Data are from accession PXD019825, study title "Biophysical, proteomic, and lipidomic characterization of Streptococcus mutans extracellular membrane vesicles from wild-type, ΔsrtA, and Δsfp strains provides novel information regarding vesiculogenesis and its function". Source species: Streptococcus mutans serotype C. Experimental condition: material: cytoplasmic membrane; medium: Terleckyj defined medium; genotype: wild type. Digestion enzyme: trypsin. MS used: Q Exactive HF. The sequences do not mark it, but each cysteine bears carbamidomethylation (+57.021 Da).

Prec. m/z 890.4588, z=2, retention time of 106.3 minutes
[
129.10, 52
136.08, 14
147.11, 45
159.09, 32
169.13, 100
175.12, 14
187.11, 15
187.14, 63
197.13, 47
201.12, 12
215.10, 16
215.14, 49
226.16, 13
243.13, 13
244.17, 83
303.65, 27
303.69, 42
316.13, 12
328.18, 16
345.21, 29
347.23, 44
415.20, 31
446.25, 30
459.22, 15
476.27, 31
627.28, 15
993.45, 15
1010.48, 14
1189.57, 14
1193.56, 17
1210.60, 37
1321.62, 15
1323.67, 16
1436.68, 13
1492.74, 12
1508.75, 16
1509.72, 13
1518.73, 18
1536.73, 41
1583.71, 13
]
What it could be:
  DVLELSLGQPDFVTPK, carrying a sodium ion in place of a proton (+21.982 Da) at an undetermined site (confidence 0.90)
Protein match: Asparagine--oxo-acid transaminase (aspB, Q8DTM1); Species: Streptococcus mutans; Observed mass: 1778.903 Da
Ion assignments: 147.11 y1, 244.17 y2, 345.21 y3, 1010.48 y9, 1210.60 y11, 1323.67 y12, 215.10 b2, 328.18 b3, 1189.57 b11, 1536.73 b14, 129.10 y1-H2O, 226.16 y2-H2O, 993.45 y9-NH3, 1193.56 y11-NH3, 1518.73 b14-H2O, 187.11 a2, 1508.75 a14